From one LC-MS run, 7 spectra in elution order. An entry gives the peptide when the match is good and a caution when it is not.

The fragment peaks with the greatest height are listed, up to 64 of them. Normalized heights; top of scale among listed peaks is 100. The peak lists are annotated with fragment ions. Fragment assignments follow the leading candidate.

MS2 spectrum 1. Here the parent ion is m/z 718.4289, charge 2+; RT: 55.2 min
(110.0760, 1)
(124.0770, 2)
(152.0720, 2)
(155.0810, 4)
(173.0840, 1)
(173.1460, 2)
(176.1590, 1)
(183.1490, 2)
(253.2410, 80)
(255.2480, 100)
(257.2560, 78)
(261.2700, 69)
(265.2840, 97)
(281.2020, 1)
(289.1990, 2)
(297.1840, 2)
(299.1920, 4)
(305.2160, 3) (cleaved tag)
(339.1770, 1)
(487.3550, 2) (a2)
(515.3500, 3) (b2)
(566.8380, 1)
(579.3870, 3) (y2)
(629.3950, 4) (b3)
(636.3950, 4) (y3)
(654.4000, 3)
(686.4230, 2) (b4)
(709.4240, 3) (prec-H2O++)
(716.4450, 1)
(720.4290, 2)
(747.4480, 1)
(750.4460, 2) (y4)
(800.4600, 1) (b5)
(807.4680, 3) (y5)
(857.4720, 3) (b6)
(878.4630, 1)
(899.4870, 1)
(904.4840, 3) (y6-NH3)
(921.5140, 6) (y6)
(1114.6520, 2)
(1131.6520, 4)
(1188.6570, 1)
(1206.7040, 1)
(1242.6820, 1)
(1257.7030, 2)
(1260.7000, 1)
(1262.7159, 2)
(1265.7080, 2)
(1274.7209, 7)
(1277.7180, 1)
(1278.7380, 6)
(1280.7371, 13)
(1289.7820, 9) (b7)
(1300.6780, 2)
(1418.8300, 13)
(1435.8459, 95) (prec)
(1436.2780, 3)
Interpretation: [TMTpro]-PINGNGK[TMTpro]Q, fairly confident, 85%
Calculated monoisotopic mass: 1434.8440 Da; Precursor mass error: -0.5 ppm

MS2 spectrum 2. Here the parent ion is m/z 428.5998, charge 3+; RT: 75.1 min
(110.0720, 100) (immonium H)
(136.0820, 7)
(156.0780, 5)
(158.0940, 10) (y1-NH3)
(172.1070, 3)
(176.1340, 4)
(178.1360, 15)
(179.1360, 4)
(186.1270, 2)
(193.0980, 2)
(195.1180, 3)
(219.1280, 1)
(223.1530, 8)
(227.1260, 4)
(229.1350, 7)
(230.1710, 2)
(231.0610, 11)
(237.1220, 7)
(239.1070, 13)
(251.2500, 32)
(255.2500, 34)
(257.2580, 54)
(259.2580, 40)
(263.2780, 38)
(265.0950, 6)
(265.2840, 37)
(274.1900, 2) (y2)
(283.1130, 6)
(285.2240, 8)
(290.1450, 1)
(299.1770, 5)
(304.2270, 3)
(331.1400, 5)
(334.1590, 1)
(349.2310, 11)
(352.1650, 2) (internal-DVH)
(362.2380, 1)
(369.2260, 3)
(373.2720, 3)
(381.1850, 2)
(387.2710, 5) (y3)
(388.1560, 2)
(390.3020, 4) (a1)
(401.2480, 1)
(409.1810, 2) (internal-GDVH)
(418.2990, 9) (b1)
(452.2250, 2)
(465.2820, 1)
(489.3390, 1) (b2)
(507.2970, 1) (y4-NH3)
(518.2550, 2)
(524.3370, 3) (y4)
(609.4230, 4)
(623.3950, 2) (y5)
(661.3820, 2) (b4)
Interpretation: [TMTpro]-LAGDVHIVR, tentative, 40%

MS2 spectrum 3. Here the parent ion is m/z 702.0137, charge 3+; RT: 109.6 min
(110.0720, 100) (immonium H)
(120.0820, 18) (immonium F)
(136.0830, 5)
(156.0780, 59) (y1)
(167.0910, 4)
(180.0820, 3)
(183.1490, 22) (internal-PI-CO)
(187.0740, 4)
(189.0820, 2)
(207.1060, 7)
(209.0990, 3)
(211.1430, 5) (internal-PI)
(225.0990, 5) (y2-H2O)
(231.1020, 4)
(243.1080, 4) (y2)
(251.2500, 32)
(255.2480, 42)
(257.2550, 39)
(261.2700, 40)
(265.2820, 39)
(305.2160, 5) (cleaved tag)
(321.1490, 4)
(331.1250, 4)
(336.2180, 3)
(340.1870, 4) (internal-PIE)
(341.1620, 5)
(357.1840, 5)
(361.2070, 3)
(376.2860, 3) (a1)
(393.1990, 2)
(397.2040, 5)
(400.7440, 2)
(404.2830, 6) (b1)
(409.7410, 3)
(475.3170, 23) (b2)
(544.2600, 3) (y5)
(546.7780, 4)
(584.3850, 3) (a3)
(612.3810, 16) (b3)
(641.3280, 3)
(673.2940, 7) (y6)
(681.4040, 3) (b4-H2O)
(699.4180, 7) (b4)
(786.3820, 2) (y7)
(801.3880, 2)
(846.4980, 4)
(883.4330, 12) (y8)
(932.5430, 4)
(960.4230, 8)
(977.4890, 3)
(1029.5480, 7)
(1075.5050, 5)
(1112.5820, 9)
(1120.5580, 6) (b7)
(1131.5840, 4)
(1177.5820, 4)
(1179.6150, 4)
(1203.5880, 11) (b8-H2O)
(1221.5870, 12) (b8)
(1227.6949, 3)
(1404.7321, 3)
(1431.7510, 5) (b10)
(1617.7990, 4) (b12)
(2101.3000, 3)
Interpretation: [TMTpro]-VAHSFNC[Carbamidomethyl]TPIEGMLSH, confident, 99%
Calculated monoisotopic mass: 2103.0202 Da; Precursor mass error: -0.5 ppm; Source protein: Proliferation-associated protein 2G4 (Pa2g4, G3HRK0)

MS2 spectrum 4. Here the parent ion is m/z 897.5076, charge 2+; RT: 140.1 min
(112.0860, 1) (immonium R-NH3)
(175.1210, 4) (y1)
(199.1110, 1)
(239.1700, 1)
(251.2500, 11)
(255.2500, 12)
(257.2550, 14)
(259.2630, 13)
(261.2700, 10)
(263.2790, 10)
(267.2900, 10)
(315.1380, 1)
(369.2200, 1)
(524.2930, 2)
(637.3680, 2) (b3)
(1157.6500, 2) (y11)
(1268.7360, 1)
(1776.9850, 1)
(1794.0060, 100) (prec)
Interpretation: [TMTpro]-AFNPTTEILAVASR, tentative, 60%

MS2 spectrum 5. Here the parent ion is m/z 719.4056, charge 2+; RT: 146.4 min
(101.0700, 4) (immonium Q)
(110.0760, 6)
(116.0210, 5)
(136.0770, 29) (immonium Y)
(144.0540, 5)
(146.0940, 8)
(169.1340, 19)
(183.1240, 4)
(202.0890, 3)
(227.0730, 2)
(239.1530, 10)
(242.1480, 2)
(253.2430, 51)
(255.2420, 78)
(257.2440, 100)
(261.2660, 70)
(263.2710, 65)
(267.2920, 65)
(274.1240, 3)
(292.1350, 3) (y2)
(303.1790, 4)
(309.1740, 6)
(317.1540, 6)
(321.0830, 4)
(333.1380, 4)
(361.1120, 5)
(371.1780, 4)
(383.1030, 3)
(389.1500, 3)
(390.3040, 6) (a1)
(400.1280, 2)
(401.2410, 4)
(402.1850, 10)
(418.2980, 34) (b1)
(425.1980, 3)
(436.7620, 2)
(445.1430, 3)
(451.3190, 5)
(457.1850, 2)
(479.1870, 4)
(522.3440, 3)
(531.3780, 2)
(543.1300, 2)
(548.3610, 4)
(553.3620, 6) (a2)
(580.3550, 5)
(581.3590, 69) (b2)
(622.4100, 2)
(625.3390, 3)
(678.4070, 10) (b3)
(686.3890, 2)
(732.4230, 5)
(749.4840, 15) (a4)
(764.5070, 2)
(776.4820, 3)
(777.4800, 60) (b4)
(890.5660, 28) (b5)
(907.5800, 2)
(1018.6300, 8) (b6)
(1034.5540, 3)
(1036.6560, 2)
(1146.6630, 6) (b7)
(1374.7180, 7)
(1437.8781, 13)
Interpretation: [TMTpro]-LYPVLQQC[Carbamidomethyl]L, confident, 99%
Calculated monoisotopic mass: 1436.8022 Da; Precursor mass error: -3.9 ppm; Source protein: Exosome complex component MTR3 (Exosc6, A0A8C2LEA3)

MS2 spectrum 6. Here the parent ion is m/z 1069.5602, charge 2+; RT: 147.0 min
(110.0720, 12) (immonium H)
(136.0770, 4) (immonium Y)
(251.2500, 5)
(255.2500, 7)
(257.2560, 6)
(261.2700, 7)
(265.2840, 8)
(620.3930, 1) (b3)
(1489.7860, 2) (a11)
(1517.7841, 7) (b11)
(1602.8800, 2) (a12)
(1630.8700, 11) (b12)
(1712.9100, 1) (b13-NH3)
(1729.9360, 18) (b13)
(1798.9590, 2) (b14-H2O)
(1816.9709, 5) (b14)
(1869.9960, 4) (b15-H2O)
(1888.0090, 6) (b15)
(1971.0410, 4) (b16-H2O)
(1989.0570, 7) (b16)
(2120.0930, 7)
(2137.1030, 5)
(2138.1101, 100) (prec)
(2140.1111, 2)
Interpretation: [TMTpro]-LTTPTYGDLNHLVSATM, fairly confident, 90%
Calculated monoisotopic mass: 2137.1050 Da; Precursor mass error: +0.4 ppm

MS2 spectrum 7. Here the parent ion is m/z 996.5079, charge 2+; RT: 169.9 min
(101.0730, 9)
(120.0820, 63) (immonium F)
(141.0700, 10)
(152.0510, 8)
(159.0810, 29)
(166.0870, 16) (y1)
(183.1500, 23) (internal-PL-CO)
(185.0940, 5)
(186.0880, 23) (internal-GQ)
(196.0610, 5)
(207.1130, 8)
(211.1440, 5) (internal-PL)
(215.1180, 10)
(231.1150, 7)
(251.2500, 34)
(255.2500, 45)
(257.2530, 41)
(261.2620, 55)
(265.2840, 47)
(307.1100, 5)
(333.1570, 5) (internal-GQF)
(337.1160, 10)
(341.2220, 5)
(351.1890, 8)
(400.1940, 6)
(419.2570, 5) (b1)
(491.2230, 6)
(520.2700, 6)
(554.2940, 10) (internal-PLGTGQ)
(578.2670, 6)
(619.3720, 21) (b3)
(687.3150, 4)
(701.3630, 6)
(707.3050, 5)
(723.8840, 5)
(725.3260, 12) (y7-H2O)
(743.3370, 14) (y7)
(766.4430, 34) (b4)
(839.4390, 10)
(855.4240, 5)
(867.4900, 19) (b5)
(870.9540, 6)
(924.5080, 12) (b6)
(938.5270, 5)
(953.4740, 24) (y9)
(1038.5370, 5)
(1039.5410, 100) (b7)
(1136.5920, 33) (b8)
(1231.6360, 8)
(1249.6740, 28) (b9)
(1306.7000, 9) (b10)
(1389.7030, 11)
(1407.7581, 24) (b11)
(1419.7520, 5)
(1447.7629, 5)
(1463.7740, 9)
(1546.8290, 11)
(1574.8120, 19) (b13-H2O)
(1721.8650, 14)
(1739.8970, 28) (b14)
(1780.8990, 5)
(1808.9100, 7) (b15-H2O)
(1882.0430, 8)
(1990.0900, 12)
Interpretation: [TMTpro]-NSLFTGDPLGTGQFSF, confident, 99%
Calculated monoisotopic mass: 1990.9961 Da; Precursor mass error: +2.6 ppm

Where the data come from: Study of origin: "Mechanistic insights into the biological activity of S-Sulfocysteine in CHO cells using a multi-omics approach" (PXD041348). Origin (species): Cricetulus griseus. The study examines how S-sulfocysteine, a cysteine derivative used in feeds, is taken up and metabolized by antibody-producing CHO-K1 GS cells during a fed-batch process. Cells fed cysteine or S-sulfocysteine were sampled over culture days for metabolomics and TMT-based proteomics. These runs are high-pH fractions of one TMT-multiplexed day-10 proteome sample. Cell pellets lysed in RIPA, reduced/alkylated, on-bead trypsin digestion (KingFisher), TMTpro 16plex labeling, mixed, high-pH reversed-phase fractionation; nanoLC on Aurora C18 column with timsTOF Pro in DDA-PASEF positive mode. Sample conditions: run type: fraction series; strain: CHO-K1 GS; material: cells; extract: tryptic peptides, high pH reversed-phase fraction; fraction: fraction 3. Protease for the digest: trypsin. Note that the instrument was timsTOF Pro.